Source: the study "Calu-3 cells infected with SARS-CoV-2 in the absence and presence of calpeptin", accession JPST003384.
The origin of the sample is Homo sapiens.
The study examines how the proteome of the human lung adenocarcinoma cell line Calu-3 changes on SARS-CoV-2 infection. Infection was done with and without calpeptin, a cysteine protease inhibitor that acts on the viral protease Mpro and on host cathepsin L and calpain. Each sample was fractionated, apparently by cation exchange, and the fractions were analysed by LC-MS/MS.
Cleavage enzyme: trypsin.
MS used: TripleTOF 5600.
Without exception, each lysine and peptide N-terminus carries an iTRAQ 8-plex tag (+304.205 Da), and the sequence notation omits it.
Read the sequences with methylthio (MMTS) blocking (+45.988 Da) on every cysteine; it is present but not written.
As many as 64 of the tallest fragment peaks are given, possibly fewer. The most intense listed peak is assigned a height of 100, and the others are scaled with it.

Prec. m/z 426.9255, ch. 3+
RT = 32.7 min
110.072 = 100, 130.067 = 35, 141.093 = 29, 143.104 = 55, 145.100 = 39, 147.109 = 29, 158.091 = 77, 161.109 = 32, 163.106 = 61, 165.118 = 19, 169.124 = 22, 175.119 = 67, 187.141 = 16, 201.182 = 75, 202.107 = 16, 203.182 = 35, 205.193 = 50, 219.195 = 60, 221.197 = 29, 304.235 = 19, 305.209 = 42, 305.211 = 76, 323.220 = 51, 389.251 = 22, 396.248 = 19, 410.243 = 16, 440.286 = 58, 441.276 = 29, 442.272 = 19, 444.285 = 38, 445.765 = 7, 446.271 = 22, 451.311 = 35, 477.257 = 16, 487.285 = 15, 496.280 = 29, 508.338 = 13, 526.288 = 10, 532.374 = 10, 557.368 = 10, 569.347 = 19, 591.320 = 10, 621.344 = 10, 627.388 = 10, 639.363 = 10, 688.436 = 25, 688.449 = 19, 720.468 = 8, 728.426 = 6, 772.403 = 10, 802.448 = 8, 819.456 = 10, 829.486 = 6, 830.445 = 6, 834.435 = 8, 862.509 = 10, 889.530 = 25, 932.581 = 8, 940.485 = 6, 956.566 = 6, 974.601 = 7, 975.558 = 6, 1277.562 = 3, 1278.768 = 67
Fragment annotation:
mz,ion
158.091,y1-NH3
175.119,y1
305.211,cleaved tag
389.251,y3
410.243,b4^2+
442.272,y4-H2O
445.765,b5^2+
487.285,b6-H2O^2+
496.280,b6^2+
557.368,b2-NH3
591.320,y5
688.436,b3
802.448,b4-NH3
Match: RLNMATLR [95%]
PTMs: only the fixed ones | Formula: C47[13C]7H99N18[15N]O14S | Mass error: +0.1 ppm | Matched intensity: 22% | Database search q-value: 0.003 | Source protein: ATP-dependent RNA helicase A (DHX9, Q08211) | Organism: Homo sapiens | Order taken from the database: R1-N3